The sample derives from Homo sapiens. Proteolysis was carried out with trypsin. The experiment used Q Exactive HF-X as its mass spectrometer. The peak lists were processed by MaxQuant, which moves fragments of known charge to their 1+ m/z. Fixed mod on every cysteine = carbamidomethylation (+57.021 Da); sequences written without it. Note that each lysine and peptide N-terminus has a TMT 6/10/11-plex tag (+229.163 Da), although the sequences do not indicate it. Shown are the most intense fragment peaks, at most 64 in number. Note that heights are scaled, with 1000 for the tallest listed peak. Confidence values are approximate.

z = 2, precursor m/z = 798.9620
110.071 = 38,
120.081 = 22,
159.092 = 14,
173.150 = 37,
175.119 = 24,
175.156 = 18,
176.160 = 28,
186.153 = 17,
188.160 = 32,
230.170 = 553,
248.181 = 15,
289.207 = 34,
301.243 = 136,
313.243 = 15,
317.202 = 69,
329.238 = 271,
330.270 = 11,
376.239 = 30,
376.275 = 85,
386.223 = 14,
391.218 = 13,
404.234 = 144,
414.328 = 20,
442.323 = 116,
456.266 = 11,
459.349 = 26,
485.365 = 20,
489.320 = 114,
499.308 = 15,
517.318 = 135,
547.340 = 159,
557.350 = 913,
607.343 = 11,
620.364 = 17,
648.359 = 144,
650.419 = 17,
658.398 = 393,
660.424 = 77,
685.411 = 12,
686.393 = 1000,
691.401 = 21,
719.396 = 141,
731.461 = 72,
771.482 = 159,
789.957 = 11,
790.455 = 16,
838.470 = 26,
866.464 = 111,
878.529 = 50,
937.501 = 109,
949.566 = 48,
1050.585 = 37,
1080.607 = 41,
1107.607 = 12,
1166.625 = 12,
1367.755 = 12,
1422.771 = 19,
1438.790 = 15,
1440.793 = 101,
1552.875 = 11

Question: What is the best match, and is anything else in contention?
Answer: SSIMAFAIGNK
Confidence: very high

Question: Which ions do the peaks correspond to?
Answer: 230.17 (whole tag), 547.34 (y_3), 404.23 (b_2), 648.36 (b_4), 719.40 (b_5), 517.32 (b_3), 489.32 (a_3), 866.46 (b_6), 937.50 (b_7), 376.28 (y_1), 660.42 (y_4), 731.46 (y_5), 317.20 (b_1), 878.53 (y_6), 949.57 (y_7), 1080.61 (y_8), 1050.59 (b_8), 289.21 (a_1), 376.24 (a_2), 838.47 (a_6), 120.08 (imm. F), 691.40 (a_5), 620.36 (a_4), 790.46 (precursor-NH3++), 499.31 (b_3-H2O), 386.22 (b_2-H2O), 1107.61 (b_9), 789.96 (precursor-H2O++)

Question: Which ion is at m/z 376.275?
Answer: The ion observed at m/z 376.275 is y_1. It represents the last residue (K), charge 1+.

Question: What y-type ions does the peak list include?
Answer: y1, y3, y4, y5, y6, y7 and y8.

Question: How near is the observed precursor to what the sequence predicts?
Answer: The expected m/z is 798.9628, making the error -1.0 ppm.

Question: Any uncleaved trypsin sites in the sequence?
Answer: No missed sites.